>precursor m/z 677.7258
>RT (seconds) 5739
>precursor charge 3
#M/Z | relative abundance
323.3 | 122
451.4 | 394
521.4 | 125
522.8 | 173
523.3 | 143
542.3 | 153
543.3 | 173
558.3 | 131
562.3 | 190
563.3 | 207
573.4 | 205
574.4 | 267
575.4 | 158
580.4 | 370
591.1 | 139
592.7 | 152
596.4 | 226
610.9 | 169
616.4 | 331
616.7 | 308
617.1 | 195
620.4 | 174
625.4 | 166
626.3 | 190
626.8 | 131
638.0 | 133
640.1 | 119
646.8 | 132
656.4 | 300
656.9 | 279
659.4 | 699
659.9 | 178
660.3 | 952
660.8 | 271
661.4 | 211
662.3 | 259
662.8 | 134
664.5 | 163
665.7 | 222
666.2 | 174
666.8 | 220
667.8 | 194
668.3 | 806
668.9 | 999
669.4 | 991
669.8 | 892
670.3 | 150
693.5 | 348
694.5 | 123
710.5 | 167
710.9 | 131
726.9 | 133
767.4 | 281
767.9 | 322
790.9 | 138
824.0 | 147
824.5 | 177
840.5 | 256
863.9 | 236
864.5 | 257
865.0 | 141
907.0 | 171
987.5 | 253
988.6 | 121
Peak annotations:
451.4	y_1 +K(+304.21)
580.4	y_2 +E
693.5	y_3 +L
840.5	y_4 +M(+15.99)
987.5	y_5 +F
710.5	y_6^2 +K(+304.21)
767.9	y_7^2 +N
824.5	y_8^2 +L
616.4	y_10^3 +AE
522.8	b_7^2
596.4	b_8^2 +F
726.9	b_10^2 +M(+15.99)L
790.9	b_11^2 +E
562.3	y_2-18
563.3	y_2-17
694.5	y_3 M+1
988.6	y_5 M+1
Assignment: LAAELNK(+304.21)FM(+15.99)LEK(+304.21) - 0.99
Modified residues: an iTRAQ 8-plex tag on K7, oxidation on M9 and an iTRAQ 8-plex tag on K12
Precursor error: -6.9 ppm
Explained intensity: 23%
Bonds covered: 9 of 11
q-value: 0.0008
Order taken from the database: L1-A2, A3-E4

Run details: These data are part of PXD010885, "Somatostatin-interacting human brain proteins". Taxon: Homo sapiens. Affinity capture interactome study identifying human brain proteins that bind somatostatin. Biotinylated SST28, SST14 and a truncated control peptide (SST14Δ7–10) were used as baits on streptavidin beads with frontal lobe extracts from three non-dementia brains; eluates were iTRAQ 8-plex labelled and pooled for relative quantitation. Peptides were generated by digestion with trypsin. Fragmentation: CID; instrument: Orbitrap Fusion ETD. The fragment scans are low resolution (about ±0.5 m/z).